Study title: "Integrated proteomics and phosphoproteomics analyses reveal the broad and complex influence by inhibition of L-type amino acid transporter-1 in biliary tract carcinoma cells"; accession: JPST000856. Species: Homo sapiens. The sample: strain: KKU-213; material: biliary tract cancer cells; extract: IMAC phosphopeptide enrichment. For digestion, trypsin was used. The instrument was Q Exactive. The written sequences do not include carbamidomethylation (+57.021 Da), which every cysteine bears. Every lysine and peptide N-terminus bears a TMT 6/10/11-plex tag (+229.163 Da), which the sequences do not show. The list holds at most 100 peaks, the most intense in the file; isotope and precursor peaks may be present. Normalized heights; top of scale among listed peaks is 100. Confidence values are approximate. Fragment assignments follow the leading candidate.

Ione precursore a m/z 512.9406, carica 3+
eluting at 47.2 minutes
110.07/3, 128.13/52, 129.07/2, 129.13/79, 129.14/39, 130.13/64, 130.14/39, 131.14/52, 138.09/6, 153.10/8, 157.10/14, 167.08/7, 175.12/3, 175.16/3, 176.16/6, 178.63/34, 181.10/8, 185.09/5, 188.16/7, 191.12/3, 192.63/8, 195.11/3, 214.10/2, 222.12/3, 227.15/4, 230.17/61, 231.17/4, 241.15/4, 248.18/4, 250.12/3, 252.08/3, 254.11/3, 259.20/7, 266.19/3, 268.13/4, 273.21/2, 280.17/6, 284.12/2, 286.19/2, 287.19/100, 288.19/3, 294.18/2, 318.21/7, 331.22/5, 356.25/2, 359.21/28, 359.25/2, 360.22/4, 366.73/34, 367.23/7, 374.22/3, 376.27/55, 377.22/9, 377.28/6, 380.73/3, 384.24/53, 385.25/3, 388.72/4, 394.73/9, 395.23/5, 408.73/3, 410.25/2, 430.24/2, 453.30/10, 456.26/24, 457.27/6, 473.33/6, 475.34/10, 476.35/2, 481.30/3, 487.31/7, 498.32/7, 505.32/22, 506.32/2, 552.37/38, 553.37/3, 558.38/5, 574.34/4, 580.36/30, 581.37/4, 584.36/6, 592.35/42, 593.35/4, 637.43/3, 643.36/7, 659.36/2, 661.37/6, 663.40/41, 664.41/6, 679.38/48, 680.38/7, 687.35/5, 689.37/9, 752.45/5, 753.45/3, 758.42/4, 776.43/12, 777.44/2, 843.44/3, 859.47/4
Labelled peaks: 376.27 is y(1) +K; 505.32 is y(2) +E; 592.35 is y(3) +S; 679.38 is y(4) +S; 776.43 is y(5) +P; 388.72 is y(5) 2+; 287.19 is b(1) +G; 384.24 is b(2) +P; 481.30 is b(3) +P; 580.36 is b(4) +V; 359.25 is y(1)-NH3; 487.31 is y(2)-H2O; 574.34 is y(3)-H2O; 661.37 is y(4)-H2O; 758.42 is y(5)-H2O; 859.47 is y(6)-H3PO4; 430.24 is y(6)-H3PO4 2+; 663.40 is b(5)-H3PO4; 259.20 is a(1); 356.25 is a(2); 453.30 is a(3); 552.37 is a(4); 157.10 is internal PS-CO; 167.08 is internal PS-H2O; 185.09 is internal PS; 195.11 is internal PP; 294.18 is internal PPV; 230.17 is cleaved tag; 128.13 is reporter ion; 129.13 is reporter ion; 129.14 is reporter ion; 130.13 is reporter ion; 130.14 is reporter ion; 131.14 is reporter ion; 231.17 is cleaved tag M+1; 288.19 is b(1) M+1; 377.28 is y(1) M+1; 385.25 is b(2) M+1; 506.32 is y(2) M+1; 553.37 is a(4) M+1; 581.37 is b(4) M+1; 593.35 is y(3) M+1; 664.41 is b(5)-H3PO4 M+1; 680.38 is y(4) M+1; 777.44 is y(5) M+1
Candidate peptides: {"GPPVT(ph)PSSEK": "near certain"}
PTMs: phosphorylation on T5 | Theoretical neutral mass: 1535.8002 Da | Intensity explained: 73% | Source protein: CLIP-associating protein 1 (CLASP1, Q7Z460) | Location: 707-716 | Measured neutral mass: 1535.800 Da